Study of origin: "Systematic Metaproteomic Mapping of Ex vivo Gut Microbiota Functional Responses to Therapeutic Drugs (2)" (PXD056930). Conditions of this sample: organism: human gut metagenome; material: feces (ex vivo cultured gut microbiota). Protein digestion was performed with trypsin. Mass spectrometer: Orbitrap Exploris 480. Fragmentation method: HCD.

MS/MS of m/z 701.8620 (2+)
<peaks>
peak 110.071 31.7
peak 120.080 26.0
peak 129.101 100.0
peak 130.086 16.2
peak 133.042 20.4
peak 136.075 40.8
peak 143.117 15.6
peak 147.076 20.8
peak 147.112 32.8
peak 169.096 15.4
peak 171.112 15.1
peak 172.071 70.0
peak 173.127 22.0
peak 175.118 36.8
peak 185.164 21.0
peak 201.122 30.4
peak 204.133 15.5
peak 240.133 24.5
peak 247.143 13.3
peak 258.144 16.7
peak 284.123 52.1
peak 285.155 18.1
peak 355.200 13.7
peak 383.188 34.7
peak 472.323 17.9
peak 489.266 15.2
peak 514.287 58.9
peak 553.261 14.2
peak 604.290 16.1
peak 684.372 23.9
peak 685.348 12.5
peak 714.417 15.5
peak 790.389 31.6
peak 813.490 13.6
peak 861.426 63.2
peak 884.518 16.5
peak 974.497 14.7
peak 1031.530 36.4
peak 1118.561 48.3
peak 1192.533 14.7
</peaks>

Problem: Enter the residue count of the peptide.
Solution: Peptide length = 14 residues.

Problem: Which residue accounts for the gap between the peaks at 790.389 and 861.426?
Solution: Between the peaks lies a gap of 71.037, matching alanine (A), for which the residue mass is 71.037.

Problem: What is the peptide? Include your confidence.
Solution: {"GNISGIASVDDQVK": "firm, 99%"}

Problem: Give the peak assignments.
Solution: y1-H2O = 129.101; y1-NH3 = 130.086; y1 = 147.112; b2 = 172.071; int(ISG-H2O) = 240.133; int(ISG) = 258.144; b3 = 285.155; y4 = 489.266; y5 = 604.290; y6-H2O = 685.348; y7 = 790.389; y8 = 861.426; y10 = 1031.530; y11 = 1118.561